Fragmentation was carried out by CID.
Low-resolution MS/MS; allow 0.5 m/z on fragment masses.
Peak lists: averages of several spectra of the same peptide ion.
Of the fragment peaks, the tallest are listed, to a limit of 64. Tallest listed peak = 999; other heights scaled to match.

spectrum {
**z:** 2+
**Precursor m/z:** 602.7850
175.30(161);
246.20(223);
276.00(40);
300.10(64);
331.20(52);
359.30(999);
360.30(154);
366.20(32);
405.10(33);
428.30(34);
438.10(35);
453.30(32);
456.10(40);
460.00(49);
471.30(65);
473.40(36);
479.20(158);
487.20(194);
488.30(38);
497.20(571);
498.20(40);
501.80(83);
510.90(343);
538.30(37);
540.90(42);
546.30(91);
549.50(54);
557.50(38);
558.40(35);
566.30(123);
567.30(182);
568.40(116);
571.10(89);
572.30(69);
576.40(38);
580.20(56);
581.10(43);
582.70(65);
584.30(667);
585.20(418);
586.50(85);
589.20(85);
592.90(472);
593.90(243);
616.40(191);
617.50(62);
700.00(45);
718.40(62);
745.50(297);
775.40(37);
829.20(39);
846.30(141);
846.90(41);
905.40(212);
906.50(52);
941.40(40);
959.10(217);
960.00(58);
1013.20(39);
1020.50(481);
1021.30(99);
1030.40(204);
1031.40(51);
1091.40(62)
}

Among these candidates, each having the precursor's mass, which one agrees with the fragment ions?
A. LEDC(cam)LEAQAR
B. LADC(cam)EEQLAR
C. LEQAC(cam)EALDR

Candidate B, LADC(cam)EEQLAR. How many b and y ions does each candidate match? 6 for A, 19 for B and 4 for C.

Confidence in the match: 99%
Peaks accounted for:
  359.30 y3
  1020.50 y8
  510.90 y8++
  745.50 y6
  246.20 y2
  905.40 y7
  1030.40 b9
  487.20 y4
  616.40 y5
  175.30 y1
  360.30 y3 isotope
  846.30 b7
  546.30 y9++
  571.10 b5-H2O
  589.20 b5
  501.80 y8-H2O++
  300.10 b3
  1091.40 y9
  617.50 y5 isotope
  718.40 b6
  906.50 y7 isotope
  1031.40 b9 isotope
  941.40 b8-H2O
  829.20 b7-NH3
  488.30 y4 isotope
  453.30 y7++